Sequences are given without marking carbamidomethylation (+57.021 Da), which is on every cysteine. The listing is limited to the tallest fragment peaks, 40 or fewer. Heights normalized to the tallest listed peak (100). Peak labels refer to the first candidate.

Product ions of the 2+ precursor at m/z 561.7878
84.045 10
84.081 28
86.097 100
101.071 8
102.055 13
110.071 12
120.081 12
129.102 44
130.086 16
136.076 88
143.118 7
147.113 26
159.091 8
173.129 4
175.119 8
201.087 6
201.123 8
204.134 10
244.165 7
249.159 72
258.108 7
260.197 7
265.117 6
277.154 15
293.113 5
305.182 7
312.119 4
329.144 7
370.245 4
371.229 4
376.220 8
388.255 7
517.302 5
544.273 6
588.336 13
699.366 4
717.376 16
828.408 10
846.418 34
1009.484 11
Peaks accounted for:
m/z 147.113: y1
m/z 260.197: y2
m/z 388.255: y3
m/z 517.302: y4
m/z 588.336: y5
m/z 717.376: y6
m/z 846.418: y7
m/z 1009.484: y8
m/z 277.154: b2
m/z 129.102: y1-H2O
m/z 130.086: y1-NH3
m/z 370.245: y3-H2O
m/z 371.229: y3-NH3
m/z 699.366: y6-H2O
m/z 828.408: y7-H2O
m/z 249.159: a2
m/z 201.087: int. EA
m/z 258.108: int. EQ
m/z 265.117: int. YE-CO
m/z 293.113: int. YE
m/z 329.144: int. AEQ
m/z 84.045: imm E-H2O
m/z 84.081: imm K-NH3
m/z 86.097: imm L/I
m/z 101.071: imm Q
m/z 102.055: imm E
m/z 136.076: imm Y
Sequences that fit: {"LYEEAEQLK": 0.99}
Monoisotopic mass: 1121.5605 Da
Precursor mass error: +0.5 ppm
Matched intensity: 85%
Backbone bonds with an ion: 8 of 8
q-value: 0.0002
Neutral mass: 1121.561 Da

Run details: The peptides result from digestion with trypsin. These are HCD spectra acquired on Q Exactive Plus.